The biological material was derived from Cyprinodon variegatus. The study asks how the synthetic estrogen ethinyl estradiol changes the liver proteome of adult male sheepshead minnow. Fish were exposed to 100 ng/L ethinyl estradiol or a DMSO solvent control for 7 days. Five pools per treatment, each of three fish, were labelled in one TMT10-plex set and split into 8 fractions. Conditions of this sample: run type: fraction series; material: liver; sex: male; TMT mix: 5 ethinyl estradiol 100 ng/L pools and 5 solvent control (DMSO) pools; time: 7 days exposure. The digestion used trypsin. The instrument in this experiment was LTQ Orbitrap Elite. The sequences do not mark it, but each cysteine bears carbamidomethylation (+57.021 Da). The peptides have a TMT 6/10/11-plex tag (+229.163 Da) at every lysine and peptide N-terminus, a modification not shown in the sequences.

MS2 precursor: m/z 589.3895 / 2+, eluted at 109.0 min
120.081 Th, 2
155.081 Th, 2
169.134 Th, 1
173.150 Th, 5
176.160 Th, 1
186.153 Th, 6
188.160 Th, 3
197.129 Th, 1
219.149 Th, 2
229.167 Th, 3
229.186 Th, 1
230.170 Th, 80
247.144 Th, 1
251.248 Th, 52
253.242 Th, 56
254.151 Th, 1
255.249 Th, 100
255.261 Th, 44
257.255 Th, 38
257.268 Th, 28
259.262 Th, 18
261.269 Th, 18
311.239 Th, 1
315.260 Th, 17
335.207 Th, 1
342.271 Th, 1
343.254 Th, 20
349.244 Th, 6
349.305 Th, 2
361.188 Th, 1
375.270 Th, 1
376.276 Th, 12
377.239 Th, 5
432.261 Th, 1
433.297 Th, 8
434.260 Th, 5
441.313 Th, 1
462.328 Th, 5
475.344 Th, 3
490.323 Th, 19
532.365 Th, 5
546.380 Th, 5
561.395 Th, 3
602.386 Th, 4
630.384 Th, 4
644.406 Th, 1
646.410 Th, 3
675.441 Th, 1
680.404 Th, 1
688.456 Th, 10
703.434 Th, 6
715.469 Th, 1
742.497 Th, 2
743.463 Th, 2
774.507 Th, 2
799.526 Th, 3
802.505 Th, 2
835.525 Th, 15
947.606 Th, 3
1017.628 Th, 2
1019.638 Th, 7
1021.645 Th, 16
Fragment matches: y1 (376.276) | y2 (475.344) | y3 (532.365) | y5 (688.456) | y6 (835.525) | b1 (343.254) | b2 (490.323) | b4 (646.410) | b5 (703.434) | b6 (802.505) | a1 (315.260) | a2 (462.328) | a3 (561.395) | a5 (675.441) | a6 (774.507) | immonium F (120.081) | cleaved tag (230.170)
Candidate sequences: {"IFVGGVK": "90%"}
Modifications: only the fixed ones
Molecular formula: C51[13C]8H98N10[15N]2O12
Precursor mass error: +0.7 ppm
Explained intensity: 30%
Cleavages seen: 5 of 6
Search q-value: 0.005
Protein: RRM domain-containing protein (A0A3Q2DX40)
Taxon: Cyprinodon variegatus
Order not fixed by the main ion series: V3-G4
Likely interfering peptide: FGPVIGK (2+), giving y2 (433.297) | b2 (434.260) | y3 (546.380) | b4 (630.384) | b5 (743.463) | y6 (799.526)